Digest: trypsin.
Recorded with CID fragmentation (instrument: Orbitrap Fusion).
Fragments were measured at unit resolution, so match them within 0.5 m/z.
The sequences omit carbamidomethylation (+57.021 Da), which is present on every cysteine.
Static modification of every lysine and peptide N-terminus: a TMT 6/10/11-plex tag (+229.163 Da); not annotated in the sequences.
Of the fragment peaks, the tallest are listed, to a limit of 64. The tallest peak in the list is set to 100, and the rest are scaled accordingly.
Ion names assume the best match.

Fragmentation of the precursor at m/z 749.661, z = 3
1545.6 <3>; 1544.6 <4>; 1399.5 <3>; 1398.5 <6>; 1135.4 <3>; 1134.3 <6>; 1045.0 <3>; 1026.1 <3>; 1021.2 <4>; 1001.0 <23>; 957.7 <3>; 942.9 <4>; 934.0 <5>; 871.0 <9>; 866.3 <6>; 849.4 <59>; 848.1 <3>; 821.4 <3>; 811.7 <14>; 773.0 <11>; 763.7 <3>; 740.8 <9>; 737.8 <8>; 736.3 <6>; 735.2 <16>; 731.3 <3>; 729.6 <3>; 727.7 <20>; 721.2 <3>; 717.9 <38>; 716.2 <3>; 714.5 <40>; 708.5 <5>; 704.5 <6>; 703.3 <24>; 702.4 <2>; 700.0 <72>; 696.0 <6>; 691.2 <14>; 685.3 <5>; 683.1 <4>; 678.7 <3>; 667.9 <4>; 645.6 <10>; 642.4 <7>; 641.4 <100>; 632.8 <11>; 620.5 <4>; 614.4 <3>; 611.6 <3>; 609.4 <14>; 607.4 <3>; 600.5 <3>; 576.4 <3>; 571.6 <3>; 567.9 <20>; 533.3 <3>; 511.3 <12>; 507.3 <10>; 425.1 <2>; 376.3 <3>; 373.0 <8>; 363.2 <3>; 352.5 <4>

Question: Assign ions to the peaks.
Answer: y12++ (700.0) | b6 (849.4) | y7 (703.3) | b11++ (773.0) | y5 (507.3) | b13++ or y15-H2O++ (871.0) | y12 (1398.5) | y8 (866.3) | y7-H2O (685.3) | b15-H2O++ (934.0) | b11 (1544.6) | b15++ (942.9) | y12 13C (1399.5) | y3 (363.2) | b4 (576.4) | b11 13C (1545.6)

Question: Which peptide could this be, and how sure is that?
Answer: {"GSDSCLPCDCYPVGSTSR": "99%"}

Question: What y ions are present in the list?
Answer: y3, y5, y7, y8 and y12.

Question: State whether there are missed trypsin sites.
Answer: No missed sites.